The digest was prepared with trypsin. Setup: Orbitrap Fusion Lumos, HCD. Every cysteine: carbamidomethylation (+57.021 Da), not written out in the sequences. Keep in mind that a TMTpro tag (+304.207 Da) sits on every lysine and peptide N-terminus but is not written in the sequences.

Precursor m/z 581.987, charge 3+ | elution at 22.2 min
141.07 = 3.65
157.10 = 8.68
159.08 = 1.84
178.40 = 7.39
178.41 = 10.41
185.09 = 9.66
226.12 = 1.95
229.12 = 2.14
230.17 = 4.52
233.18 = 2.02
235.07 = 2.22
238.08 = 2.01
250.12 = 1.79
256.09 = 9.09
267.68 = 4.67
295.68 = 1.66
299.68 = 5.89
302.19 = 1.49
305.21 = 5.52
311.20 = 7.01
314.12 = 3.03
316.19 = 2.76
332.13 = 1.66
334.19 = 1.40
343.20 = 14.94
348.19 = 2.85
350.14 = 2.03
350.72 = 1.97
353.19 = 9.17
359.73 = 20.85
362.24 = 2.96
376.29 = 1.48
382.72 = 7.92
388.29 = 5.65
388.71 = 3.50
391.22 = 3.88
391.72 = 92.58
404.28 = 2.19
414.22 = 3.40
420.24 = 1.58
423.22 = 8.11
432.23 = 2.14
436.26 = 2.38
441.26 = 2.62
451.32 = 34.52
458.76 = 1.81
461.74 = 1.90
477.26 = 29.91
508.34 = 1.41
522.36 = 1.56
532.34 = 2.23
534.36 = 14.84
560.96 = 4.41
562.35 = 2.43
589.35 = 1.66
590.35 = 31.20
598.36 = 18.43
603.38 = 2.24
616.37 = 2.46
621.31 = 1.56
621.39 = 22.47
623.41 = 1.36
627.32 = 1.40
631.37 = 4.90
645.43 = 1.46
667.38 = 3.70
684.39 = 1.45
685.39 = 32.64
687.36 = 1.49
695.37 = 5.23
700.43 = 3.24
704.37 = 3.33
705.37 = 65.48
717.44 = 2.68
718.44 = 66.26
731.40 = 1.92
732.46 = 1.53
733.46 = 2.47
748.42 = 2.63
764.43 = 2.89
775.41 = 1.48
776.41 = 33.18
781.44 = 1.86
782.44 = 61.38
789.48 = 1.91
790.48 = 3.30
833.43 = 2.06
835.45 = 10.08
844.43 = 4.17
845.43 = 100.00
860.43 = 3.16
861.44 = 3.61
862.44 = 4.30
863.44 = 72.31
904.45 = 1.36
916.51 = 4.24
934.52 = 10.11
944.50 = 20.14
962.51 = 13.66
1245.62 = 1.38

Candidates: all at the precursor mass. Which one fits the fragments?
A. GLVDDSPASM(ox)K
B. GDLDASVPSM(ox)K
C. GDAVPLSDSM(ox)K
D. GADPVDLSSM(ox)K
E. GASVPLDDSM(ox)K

Choice B, GDLDASVPSM(ox)K. The number of matched b and y ions is 6 for A, 15 for B, 7 for C, 6 for D and 6 for E.

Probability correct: 0.99
Fragment matches:
ion	m/z
b6-H2O	845.43
y4++	391.72
b6	863.44
y4-CH4SO	718.44
b4	705.37
y4	782.44
y1	451.32
b5	776.41
y3	685.39
b3	590.35
b2	477.26
y3-CH4SO	621.39
y4-CH4SO++	359.73
b7-H2O	944.50
y2	598.36
y3++	343.20
y2-CH4SO	534.36
b7	962.51
a7	934.52
a6	835.45
internal PS	185.09
internal PS-CO	157.10
y4-H2O++	382.72
y3-CH4SO++	311.20
y2++	299.68
cleaved tag	305.21
y2-CH4SO++	267.68
y3-H2O	667.38
internal AS-H2O	141.07
internal PSM(ox)-H2O	314.12
b1	362.24
y4-H2O	764.43
a5	748.42
y5++	441.26
a3	562.35
internal SM(ox)	235.07
internal DL	229.12
internal AS	159.08
internal PSM(ox)	332.13
b4-H2O	687.36
y3-H2O++	334.19